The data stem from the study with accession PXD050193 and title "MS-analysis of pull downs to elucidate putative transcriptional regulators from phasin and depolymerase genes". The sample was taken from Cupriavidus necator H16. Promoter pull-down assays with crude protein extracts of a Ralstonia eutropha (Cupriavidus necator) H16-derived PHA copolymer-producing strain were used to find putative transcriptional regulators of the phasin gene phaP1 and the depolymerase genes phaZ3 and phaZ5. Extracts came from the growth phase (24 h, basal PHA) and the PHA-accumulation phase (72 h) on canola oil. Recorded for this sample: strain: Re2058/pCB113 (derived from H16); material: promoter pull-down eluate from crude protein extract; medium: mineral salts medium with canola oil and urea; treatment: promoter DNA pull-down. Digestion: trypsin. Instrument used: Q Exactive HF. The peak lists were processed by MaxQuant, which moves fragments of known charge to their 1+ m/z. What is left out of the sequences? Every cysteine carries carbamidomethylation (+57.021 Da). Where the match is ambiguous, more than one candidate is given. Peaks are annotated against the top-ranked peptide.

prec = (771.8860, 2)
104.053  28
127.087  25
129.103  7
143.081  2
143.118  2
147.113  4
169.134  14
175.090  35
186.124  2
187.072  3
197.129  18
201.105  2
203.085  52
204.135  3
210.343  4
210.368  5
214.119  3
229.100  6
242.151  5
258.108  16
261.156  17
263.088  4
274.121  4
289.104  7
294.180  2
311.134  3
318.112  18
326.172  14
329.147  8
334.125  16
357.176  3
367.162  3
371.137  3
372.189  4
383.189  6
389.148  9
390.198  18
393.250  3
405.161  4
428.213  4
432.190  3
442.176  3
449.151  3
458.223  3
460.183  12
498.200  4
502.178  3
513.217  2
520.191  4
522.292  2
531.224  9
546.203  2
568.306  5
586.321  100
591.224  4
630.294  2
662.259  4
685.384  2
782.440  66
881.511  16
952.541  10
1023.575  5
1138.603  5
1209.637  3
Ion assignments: imm(M) (104.053), y1-H2O (129.103), AA internal (143.081), y1 (147.113), VP-CO internal (169.134), a2 (175.090), y2-H2O (186.124), AD internal (187.072), VP internal (197.129), b2 (203.085), y2 (204.135), AAV internal (242.151), ADA internal (258.108), y3 (261.156), MM internal (263.088), PVP internal (294.180), MAD internal (318.112), PVE internal (326.172), ADAA internal (329.147), b3 (334.125), DAAV internal (357.176), y4-H2O (372.189), PVEG internal (383.189), MADA internal (389.148), y4 (390.198), VPVP internal (393.250), b4 (405.161), MMAD internal (449.151), b5-H2O (502.178), b5 (520.191), PVPVE internal (522.292), y6-H2O (568.306), y6 (586.321), b6 (591.224), b7 (662.259), y7 (685.384), y8 (782.440), y9 (881.511), y10 (952.541), y11 (1023.575), y12 (1138.603), y13 (1209.637)
Candidate peptides:
#1 AMMADAAVPVPVEGGK | 99%
Molecular formula: C66H111N17O21S2
Calculated mass: 1541.7582 Da
Share of listed intensity explained: 83%
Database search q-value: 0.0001
From protein: DUF541 domain-containing protein (H16_A2977, Q0K7G8)
Protein's organism: Cupriavidus necator
Residues the ladder does not order: A1-M2, P11-V12